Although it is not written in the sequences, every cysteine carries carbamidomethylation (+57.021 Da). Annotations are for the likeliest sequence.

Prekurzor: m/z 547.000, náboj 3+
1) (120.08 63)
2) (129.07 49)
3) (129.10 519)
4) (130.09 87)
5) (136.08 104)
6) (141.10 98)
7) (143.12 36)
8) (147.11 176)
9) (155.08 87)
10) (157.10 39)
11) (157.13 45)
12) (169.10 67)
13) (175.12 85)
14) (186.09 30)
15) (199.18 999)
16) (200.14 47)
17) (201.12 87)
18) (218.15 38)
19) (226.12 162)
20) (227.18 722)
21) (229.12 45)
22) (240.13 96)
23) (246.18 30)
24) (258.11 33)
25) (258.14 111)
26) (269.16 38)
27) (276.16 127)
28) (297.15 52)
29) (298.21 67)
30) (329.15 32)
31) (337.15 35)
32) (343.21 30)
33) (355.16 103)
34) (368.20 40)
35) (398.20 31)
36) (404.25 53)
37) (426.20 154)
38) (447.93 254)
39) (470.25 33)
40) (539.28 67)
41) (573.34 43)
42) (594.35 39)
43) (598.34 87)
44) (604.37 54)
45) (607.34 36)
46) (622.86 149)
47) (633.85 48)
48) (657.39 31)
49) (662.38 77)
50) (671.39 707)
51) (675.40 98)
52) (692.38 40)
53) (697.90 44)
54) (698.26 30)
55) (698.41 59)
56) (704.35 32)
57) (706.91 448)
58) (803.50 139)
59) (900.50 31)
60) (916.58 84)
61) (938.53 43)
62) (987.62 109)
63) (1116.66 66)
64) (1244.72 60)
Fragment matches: [(147.11, "y1"), (276.16, "y2"), (404.25, "y3"), (604.37, "y5"), (675.40, "y6"), (803.50, "y7"), (916.58, "y8"), (987.62, "y9"), (1116.66, "y10"), (594.35, "y11^2"), (1244.72, "y12"), (622.86, "y12^2"), (671.39, "y13^2"), (447.93, "y13^3"), (706.91, "y14^2"), (227.18, "b2"), (298.21, "b3"), (129.10, "y1-18"), (130.09, "y1-17"), (258.14, "y2-18"), (657.39, "y6-18"), (662.38, "y13-18^2"), (697.90, "y14-18^2"), (199.18, "a2"), (129.07, "internal-GA"), (141.10, "internal-AP-28"), (155.08, "internal-PG"), (169.10, "internal-AP"), (200.14, "internal-KA"), (201.12, "internal-TV"), (226.12, "internal-APG"), (258.11, "internal-GAE"), (297.15, "internal-APGA"), (329.15, "internal-GAEA"), (355.16, "internal-PGAE"), (426.20, "internal-PGAEA"), (539.28, "internal-PGAEAI"), (698.41, "y14-18^2+i")]
Candidate: LLAPGAEAIKATVKEK
Chance of being right: 99%
Bonds covered: 13 of 15 | Taxon: Roseburia intestinalis | Observed mass: 1637.978 Da | Residues whose order the peaks leave open: T12-V13

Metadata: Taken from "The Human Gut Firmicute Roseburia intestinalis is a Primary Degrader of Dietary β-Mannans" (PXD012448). Material from Roseburia intestinalis L1-82 was analysed. Sample details: strain: L1-82; genome: PRJNA30005; medium: YCFA with 0.5% glucose; time: mid-exponential phase. enzyme=trypsin. Spectra were acquired by HCD fragmentation; the instrument was Q Exactive.